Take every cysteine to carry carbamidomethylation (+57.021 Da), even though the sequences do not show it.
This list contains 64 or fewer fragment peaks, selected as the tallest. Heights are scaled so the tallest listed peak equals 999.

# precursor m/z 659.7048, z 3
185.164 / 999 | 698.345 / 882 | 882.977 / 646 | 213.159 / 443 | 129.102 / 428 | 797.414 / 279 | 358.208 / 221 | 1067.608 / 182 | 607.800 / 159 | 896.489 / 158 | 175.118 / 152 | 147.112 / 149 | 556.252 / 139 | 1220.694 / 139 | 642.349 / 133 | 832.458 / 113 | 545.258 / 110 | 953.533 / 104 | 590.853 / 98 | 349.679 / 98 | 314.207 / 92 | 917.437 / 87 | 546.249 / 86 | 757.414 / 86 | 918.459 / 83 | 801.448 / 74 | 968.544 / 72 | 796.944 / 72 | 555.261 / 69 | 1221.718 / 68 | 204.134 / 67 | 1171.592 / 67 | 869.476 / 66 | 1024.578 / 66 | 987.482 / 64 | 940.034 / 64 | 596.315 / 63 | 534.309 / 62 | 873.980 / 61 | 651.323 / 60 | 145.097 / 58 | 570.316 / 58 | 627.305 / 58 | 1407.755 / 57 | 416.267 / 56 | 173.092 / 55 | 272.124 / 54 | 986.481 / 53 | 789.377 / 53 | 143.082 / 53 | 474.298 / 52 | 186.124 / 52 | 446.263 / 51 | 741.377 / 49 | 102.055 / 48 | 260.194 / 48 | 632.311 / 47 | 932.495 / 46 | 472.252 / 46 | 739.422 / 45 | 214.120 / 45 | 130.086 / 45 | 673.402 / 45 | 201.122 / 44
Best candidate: VITADKEPVKVVPENPGGK [very high]
Modifications: none
Chemical formula: C88H149N23O28
Precursor mass error: -0.8 ppm
Explained intensity: 68%
Backbone bonds with an ion: 13 of 18
Neutral mass: 1976.093 Da
Residues whose order the peaks leave open: V1-I2, K6-E7, P8-V9, P13-E14, P16-G17
Peak annotations: y1 +K (147.11), y2 +G (204.13), y4 +PG (358.21), y5 +N (472.25), y7 +PE (698.35), y7++ (349.68), y8 +V (797.41), y9 +V (896.49), y10 +K (1024.58), y12 +PV (1220.69), y14++ +KE (739.42), y15++ +D (796.94), y16++ +A (832.46), y17++ +T (882.98), b2 +VI (213.16), b3 +T (314.21), b7 (757.41), b9 +PV (953.53), b11++ +KV (590.85), y1-H2O (129.10), y1-NH3 (130.09), y2-H2O (186.12), y17-H2O++ (873.98), b15-H2O++ (801.45), a2 (185.16), TA-CO internal (145.10), TA internal (173.09), Imm-E (102.06)

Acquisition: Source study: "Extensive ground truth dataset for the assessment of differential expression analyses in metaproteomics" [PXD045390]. The digestion used trypsin. Note that the data were acquired on Orbitrap Exploris 480 with HCD fragmentation.